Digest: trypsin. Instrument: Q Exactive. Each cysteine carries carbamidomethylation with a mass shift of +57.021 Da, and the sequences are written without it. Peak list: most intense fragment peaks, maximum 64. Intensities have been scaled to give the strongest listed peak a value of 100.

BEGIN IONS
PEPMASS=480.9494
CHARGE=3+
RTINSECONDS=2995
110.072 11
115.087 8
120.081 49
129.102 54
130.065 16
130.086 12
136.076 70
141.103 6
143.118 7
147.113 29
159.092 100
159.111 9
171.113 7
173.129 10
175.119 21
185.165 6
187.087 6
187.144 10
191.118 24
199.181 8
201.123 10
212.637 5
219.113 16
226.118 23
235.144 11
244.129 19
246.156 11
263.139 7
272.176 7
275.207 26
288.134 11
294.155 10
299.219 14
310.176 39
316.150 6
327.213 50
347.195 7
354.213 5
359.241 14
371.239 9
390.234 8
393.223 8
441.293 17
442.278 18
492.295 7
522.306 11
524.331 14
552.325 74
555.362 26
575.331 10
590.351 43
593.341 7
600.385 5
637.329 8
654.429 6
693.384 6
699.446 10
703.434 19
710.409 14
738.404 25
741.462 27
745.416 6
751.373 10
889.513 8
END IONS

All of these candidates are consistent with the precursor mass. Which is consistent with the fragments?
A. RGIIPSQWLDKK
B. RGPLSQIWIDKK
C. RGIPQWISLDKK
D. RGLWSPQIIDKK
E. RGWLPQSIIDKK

The answer is C.

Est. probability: 99%
Annotation: 147.11 [y1+]; 275.21 [y2+]; 390.23 [y3+]; 590.35 [y5+]; 703.43 [y6+]; 889.51 [y7+]; 327.21 [b3+]; 212.64 [b4++]; 552.33 [b5+]; 738.40 [b6+]; 129.10 [y1-H2O+]; 130.09 [y1-NH3+]; 299.22 [a3+]; 524.33 [a5+]; 710.41 [a6+]; 316.15 [SLD internal]; 159.09 [immonium W]
Probable second peptide in the scan: GVHVVTVNDYLAR (3+), giving 175.12 [y1+]; 246.16 [y2+]; 294.16 [b3+]; 359.24 [y3+]; 393.22 [b4+]; 492.30 [b5+]; 522.31 [y4+]; 593.34 [b6+]; 637.33 [y5+]; 751.37 [y6+]